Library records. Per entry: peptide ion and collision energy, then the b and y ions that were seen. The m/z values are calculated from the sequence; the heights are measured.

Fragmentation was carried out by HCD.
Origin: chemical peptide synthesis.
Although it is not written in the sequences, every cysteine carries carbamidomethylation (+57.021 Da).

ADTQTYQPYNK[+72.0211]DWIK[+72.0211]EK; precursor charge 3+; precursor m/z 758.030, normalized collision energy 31
> 147.113   55% y1
> 187.071   21% b2
> 276.155   30% y2
> 288.119   24% b3
> 388.221   34% y5^2
> 416.178   20% b4
> 476.271   93% y3
> 517.225   18% b5
> 545.793   12% y7^2
> 589.356   27% y4
> 602.814   2% y8^2
> 680.289   16% b6
> 732.872   97% y10^2
> 775.435   77% y5
> 796.901   1% y11^2
> 808.347   23% b7
> 878.433   1% y12^2
> 890.462   100% y6
> 905.400   2% b8
> 992.986   3% y14^2
> 1043.510   8% y15^2
> 1090.578   27% y7
> 1204.621   36% y8
> 1367.684   10% y9
> 1464.737   17% y10
> 1497.649   1% b12

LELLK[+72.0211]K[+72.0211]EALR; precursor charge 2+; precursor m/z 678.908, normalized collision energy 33
> 175.119   33% y1
> 243.134   86% b2
> 288.203   9% y2
> 356.218   30% b3
> 359.240   15% y3
> 444.761   12% y6^2
> 469.302   2% b4
> 488.283   25% y4
> 501.303   7% y7^2
> 557.845   5% y8^2
> 688.399   64% y5
> 888.515   100% y6
> 1001.599   73% y7
> 1114.683   61% y8
> 1243.726   13% y9

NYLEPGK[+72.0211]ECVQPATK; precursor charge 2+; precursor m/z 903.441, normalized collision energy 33
> 147.113   14% y1
> 248.160   16% y2
> 278.114   92% b2
> 319.198   5% y3
> 391.198   100% b3
> 416.250   73% y4
> 520.240   11% b4
> 544.309   13% y5
> 643.377   8% y6
> 1189.588   7% y10
> 1487.683   8% b12

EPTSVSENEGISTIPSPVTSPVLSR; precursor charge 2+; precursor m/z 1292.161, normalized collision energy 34
> 175.119   7% y1
> 262.151   4% y2
> 571.356   14% y5
> 658.388   7% y6
> 759.436   11% y7
> 955.557   10% y9
> 1139.642   100% y11
> 1252.726   14% y12
> 1353.774   8% y13
> 1440.806   27% y14
> 1610.911   13% y16

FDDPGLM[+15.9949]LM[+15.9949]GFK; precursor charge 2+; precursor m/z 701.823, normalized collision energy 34
> 147.113   30% y1
> 263.103   48% b2
> 294.181   6% y2
> 351.203   23% y3
> 378.130   51% b3
> 498.238   19% y4
> 513.262   100% y9^2
> 570.775   7% y10^2
> 611.322   19% y5
> 758.358   39% y6
> 871.442   18% y7
> 905.407   11% b8
> 928.463   35% y8
> 1025.516   52% y9

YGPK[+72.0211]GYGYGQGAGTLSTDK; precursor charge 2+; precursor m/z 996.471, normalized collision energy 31
> 147.113   32% y1
> 221.092   11% b2
> 262.140   30% y2
> 318.145   16% b3
> 363.187   28% y3
> 425.219   1% y9^2
> 450.219   81% y4
> 518.261   55% b4
> 563.304   33% y5
> 572.259   1% b10^2
> 575.282   42% b5
> 664.351   24% y6
> 721.373   42% y7
> 738.346   39% b6
> 771.865   1% b15^2
> 792.410   22% y8
> 795.367   14% b7
> 837.902   3% y16^2
> 849.431   65% y9
> 886.429   89% y17^2
> 914.939   16% y18^2
> 923.418   6% b18^2
> 958.430   6% b8
> 977.490   13% y10
> 1015.452   4% b9
> 1034.511   96% y11
> 1143.510   5% b10
> 1197.575   28% y12
> 1254.596   100% y13
> 1271.569   6% b12
> 1328.591   1% b13
> 1417.659   24% y14
> 1474.681   96% y15
> 1542.722   1% b15
> 1674.797   6% y16
> 1771.850   1% y17
> 1828.871   1% y18

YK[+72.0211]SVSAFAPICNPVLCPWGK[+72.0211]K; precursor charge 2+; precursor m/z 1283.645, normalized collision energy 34
> 147.113   11% y1
> 347.229   30% y2
> 364.187   68% b2
> 404.250   36% y3
> 451.219   49% b3
> 687.382   100% y5

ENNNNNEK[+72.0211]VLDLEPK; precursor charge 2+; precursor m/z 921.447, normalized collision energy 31
> 147.113   29% y1
> 244.093   5% b2
> 244.166   100% y2
> 358.136   3% b3
> 407.239   1% y7^2
> 472.179   1% b4
> 486.292   27% y4
> 507.298   4% y8^2
> 586.222   4% b5
> 601.319   33% y5
> 714.403   24% y6
> 813.472   15% y7
> 829.307   5% b7
> 1013.588   11% y8
> 1029.423   1% b8
> 1142.630   10% y9
> 1241.576   1% b10
> 1256.673   1% y10
> 1370.716   5% y11
> 1484.759   3% y12
> 1598.729   5% b13

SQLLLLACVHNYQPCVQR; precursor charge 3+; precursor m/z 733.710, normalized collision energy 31
> 175.119   18% y1
> 216.098   100% b2
> 303.178   5% y2
> 329.182   51% b3
> 402.246   2% y3
> 442.266   8% b4
> 555.350   5% b5
> 562.277   3% y4
> 568.318   1% b10^2
> 601.280   13% y9^2
> 650.814   2% y10^2
> 659.329   32% y5
> 668.434   1% b6
> 706.871   1% b12^2
> 730.830   8% y11^2
> 766.348   19% y12^2
> 787.388   9% y6
> 819.427   1% b14^2
> 822.890   26% y13^2
> 879.432   18% y14^2
> 935.974   15% y15^2
> 950.451   12% y7
> 992.516   10% y16^2
> 1056.546   1% y17^2
> 1064.494   13% y8
> 1201.553   18% y9
> 1300.621   3% y10
> 1460.652   4% y11
> 1531.689   3% y12

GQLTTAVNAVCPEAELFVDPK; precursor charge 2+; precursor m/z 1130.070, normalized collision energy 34
> 147.113   26% y1
> 186.087   44% b2
> 244.166   100% y2
> 299.171   21% b3
> 572.304   14% b6
> 605.329   18% y5
> 1144.589   25% y10

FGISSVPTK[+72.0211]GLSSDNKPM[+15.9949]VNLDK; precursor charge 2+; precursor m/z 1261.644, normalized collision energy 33
> 147.113   16% y1
> 205.097   27% b2
> 262.140   10% y2
> 318.181   30% b3
> 375.224   13% y3
> 405.213   37% b4
> 489.267   26% y4
> 492.245   16% b5
> 588.335   21% y5
> 591.314   23% b6
> 735.371   14% y6
> 832.423   100% y7
> 867.441   13% y15^2
> 960.518   11% y8
> 966.491   75% y17^2
> 1074.561   43% y9
> 1189.588   17% y10
> 1363.652   38% y12
> 1476.736   13% y13
> 1533.758   41% y14
> 1931.974   65% y17